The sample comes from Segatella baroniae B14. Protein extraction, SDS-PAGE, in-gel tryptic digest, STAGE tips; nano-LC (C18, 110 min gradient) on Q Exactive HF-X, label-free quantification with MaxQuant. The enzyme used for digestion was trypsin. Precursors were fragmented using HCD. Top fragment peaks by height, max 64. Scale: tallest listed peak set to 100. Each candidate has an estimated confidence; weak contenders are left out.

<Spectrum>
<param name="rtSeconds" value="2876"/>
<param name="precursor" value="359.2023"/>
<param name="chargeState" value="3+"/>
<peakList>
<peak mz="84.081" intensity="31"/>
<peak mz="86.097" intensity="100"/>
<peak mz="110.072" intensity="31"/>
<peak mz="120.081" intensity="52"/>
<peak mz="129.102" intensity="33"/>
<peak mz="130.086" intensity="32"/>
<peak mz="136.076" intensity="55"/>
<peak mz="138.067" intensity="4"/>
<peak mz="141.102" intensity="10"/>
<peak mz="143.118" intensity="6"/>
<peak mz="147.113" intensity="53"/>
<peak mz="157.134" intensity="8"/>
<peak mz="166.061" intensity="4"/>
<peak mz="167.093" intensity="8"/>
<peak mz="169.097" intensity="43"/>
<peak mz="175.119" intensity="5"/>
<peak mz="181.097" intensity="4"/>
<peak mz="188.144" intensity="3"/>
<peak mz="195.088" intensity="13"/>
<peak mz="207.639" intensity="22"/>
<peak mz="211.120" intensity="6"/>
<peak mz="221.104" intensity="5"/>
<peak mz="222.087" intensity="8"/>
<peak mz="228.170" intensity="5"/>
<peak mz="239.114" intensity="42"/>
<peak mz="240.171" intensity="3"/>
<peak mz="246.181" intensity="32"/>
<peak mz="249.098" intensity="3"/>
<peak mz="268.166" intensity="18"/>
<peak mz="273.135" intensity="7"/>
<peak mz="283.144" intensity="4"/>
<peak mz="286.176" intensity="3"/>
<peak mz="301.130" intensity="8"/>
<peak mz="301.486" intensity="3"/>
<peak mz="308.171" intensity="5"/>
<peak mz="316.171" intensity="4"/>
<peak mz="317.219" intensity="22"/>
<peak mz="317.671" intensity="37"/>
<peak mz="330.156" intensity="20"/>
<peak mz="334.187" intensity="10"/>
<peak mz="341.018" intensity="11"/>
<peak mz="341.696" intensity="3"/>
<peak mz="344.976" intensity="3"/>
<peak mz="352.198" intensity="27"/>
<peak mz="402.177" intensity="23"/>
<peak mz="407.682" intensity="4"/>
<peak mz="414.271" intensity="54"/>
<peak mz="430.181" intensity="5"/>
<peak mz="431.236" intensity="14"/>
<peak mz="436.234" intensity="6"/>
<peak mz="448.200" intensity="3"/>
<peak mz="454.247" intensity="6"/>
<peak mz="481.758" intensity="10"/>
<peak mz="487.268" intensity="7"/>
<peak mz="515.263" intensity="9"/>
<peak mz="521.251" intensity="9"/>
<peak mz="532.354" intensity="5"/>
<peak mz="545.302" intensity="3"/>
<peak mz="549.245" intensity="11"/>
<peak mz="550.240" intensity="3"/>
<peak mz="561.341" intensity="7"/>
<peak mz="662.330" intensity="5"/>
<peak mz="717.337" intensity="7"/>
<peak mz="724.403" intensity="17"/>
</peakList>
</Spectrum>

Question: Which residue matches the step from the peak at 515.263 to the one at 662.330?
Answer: Gap of 147.067 observed, consistent with residue mass 147.068 for phenylalanine (F).

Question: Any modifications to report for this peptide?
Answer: No modifications to list.

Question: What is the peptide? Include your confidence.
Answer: LTHYFPAVK
Posterior probability: 0.99
Other possibilities: n/a

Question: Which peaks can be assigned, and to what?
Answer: immonium K-NH3 (84.081), immonium L/I (86.097), immonium H (110.072), immonium F (120.081), y1-H2O (129.102), y1-NH3 (130.086), immonium Y (136.076), internal PA-CO (141.102), y1 (147.113), internal PA (169.097), y4^2 (207.639), internal TH-CO (211.120), internal TH-H2O (221.104), y2-H2O (228.170), internal TH (239.114), y2 (246.181), internal PAV (268.166), internal HY-CO (273.135), internal HY (301.130), y3 (317.219), b3-H2O (334.187), b3 (352.198), internal THY (402.177), y4 (414.271), y7^2 (431.236), internal HYF (448.200), y8^2 (481.758), a4 (487.268), b4 (515.263), internal THYF (549.245), y5 (561.341), b5 (662.330), y6 (724.403)

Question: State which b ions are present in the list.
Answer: b3, b4 and b5.

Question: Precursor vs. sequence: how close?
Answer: Calculated m/z 359.2027 implies an error of -1.1 ppm.

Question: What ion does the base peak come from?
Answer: m/z 86.097 represents immonium L/I, namely the immonium ion of leucine or isoleucine.